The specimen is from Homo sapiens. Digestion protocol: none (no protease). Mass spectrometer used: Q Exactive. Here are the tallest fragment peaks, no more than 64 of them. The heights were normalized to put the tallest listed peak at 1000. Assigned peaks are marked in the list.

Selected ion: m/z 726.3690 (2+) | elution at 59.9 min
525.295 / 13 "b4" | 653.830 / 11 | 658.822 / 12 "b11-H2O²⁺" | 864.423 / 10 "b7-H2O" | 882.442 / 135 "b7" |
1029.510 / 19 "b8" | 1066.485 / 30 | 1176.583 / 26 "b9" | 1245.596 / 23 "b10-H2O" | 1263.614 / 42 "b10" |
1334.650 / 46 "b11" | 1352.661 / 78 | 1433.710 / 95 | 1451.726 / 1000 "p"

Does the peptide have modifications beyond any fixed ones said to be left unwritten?
No, none.

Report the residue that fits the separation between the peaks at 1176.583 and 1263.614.
Between the peaks lies a gap of 87.031, matching serine (S), for which the residue mass is 87.032.

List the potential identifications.
RPRDLEDFFSAV
Conf.: near certain

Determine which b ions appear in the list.
b4, b7, b8, b9, b10 and b11.

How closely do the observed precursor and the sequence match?
theoretical_mz=726.3675; error=+2.0 ppm.

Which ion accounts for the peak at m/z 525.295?
m/z 525.295 = b4; the first 4 residues (RPRD), charge 1+.

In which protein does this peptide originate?
Probable RNA-binding protein 23 (RBM23, Q86U06), residues 178 to 189.